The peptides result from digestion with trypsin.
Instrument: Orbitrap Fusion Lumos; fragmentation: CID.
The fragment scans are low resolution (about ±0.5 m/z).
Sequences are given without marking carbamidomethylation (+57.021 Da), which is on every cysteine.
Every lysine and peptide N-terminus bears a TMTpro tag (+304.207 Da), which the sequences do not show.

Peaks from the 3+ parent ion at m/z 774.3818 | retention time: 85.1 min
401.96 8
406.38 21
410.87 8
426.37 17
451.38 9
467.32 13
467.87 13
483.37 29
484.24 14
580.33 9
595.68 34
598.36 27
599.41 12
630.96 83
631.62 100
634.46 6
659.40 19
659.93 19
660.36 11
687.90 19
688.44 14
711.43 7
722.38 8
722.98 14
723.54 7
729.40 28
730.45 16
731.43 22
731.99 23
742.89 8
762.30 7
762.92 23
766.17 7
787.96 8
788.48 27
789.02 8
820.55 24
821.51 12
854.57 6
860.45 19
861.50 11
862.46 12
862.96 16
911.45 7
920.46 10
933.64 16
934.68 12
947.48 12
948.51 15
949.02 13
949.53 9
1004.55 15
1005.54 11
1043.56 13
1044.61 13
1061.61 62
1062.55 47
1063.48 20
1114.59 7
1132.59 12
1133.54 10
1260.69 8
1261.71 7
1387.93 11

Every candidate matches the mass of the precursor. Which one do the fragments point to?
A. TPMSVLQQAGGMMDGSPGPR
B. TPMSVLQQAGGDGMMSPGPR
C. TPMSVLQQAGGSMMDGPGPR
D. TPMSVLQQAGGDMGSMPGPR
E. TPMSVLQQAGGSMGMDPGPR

The answer is C. Match counts for b and y ions: 11 for A, 11 for B, 15 for C, 11 for D and 13 for E.

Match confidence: 99%
Identified fragments: 426.37: y4; 483.37: y5; 598.36: y6; 729.40: y7; 860.45: y8; 947.48: y9; 1004.55: y10; 1132.59: y12; 630.96: y13(2+); 406.38: b1; 634.46: b3; 820.55: b5; 410.87: b5(2+); 933.64: b6; 595.68: b8(2+); 659.40: b10(2+); 687.90: b11(2+); 731.43: b12(2+); 862.46: b14(2+); 948.51: b16(2+); 580.33: y6-H2O; 711.43: y7-H2O; 1114.59: y12-H2O; 787.96: b13-H2O(2+); 1043.56: y11-H2O or b7-H2O; 1061.61: y11 or b7; 1260.69: y13 or b9; 599.41: y6 isotope; 730.45: y7 isotope; 821.51: b5 isotope; 861.50: y8 isotope; 934.68: b6 isotope; 1005.54: y10 isotope; 1133.54: y12 isotope